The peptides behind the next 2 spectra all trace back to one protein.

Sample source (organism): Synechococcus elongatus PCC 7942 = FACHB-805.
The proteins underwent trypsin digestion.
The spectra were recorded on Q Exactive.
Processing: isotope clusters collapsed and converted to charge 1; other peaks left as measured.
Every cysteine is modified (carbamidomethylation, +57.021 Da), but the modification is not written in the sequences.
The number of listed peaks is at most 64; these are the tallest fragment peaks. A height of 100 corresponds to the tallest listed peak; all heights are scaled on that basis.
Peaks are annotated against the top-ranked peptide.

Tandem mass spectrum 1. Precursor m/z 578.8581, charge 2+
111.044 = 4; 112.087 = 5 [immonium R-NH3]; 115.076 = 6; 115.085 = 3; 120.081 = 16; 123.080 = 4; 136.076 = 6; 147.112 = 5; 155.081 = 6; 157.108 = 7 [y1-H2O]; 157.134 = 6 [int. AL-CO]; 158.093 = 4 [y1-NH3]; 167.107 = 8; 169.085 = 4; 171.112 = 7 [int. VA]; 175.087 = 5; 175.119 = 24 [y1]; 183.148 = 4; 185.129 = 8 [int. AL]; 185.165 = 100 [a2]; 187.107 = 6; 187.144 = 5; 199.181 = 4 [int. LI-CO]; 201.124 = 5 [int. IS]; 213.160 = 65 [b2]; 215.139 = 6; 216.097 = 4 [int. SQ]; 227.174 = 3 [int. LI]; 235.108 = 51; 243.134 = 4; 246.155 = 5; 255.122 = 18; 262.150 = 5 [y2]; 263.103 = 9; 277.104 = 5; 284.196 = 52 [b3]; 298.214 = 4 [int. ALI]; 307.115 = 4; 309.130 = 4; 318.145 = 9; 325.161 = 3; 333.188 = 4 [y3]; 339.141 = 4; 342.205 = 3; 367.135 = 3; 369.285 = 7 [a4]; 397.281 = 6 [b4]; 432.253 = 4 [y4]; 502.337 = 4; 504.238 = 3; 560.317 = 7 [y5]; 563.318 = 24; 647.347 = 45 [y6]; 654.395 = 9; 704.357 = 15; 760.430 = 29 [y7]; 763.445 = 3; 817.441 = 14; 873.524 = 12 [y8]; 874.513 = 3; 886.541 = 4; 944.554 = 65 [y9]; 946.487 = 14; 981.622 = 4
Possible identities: {"IVALISQVASR": "almost certain, 99%"}

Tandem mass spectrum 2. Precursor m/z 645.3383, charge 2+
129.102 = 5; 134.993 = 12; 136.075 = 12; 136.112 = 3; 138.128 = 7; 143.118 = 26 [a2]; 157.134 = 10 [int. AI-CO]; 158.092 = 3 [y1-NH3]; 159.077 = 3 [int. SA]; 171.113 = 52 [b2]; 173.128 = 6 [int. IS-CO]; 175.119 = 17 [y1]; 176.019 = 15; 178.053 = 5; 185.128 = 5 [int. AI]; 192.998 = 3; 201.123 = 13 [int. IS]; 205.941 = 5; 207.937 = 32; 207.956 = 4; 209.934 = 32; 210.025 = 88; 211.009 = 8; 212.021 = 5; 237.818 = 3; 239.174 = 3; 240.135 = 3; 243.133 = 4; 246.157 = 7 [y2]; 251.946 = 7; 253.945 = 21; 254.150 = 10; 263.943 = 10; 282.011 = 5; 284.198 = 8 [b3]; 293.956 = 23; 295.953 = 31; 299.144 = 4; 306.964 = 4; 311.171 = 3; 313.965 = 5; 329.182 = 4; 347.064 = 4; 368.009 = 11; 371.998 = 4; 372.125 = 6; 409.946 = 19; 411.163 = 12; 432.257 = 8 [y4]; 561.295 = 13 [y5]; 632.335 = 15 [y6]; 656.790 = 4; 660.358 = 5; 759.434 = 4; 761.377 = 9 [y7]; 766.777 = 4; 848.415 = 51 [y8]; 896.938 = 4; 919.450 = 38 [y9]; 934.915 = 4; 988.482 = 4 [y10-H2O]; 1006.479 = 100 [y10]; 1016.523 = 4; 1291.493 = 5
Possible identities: {"VAISASEAESVAR": "almost certain, 99%"}

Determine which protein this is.
Methyl-accepting chemotaxis sensory transducer (Synpcc7942_1015, Q31PH4).

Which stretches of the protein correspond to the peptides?
VAISASEAESVAR (605-617), IVALISQVASR (664-674).

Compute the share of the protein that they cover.
Coverage: 24 of 839 residues, 3%.